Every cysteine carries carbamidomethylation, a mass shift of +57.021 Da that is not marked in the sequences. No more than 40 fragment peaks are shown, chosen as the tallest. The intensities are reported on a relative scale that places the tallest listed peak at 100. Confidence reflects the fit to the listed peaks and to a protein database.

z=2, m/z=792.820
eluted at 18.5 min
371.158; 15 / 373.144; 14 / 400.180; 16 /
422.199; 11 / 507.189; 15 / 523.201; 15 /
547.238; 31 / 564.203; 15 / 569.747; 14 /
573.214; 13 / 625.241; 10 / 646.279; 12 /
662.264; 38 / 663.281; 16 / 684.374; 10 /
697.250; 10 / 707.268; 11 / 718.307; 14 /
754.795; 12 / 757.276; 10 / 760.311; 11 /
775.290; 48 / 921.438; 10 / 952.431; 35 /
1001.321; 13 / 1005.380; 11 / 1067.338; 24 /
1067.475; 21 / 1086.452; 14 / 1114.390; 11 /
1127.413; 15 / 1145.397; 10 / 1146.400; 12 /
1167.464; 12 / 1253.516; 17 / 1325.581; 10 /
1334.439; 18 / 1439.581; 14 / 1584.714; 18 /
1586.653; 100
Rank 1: SSATAEDMPDASFAGQ
Chance of being right: 85%
Competing matches: other (confidence 15%)
PTMs: none; Explained intensity: 25%; Neutral mass: 1583.625 Da; Peptide ends: one end was not made by the enzyme; Order not shown by the fragments: S1-A5, M8-D10, A11-S12, F13-Q16
Peak annotations:
371.158; 15 (int PDAS) / 373.144; 14 (none) / 400.180; 16 (b5-H2O) /
422.199; 11 (y4) / 507.189; 15 (none) / 523.201; 15 (none) /
547.238; 31 (b6) / 564.203; 15 (none) / 569.747; 14 (none) /
573.214; 13 (none) / 625.241; 10 (none) / 646.279; 12 (none) /
662.264; 38 (b7) / 663.281; 16 (none) / 684.374; 10 (none) /
697.250; 10 (none) / 707.268; 11 (none) / 718.307; 14 (none) /
754.795; 12 (none) / 757.276; 10 (none) / 760.311; 11 (none) /
775.290; 48 (b8-H2O) / 921.438; 10 (none) / 952.431; 35 (none) /
1001.321; 13 (none) / 1005.380; 11 (b10) / 1067.338; 24 (none) /
1067.475; 21 (none) / 1086.452; 14 (none) / 1114.390; 11 (none) /
1127.413; 15 (none) / 1145.397; 10 (none) / 1146.400; 12 (none) /
1167.464; 12 (y11) / 1253.516; 17 (none) / 1325.581; 10 (none) /
1334.439; 18 (none) / 1439.581; 14 (none) / 1584.714; 18 (none) /
1586.653; 100 (none)

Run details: The digesting enzyme was trypsin. Which instrument? timsTOF Pro.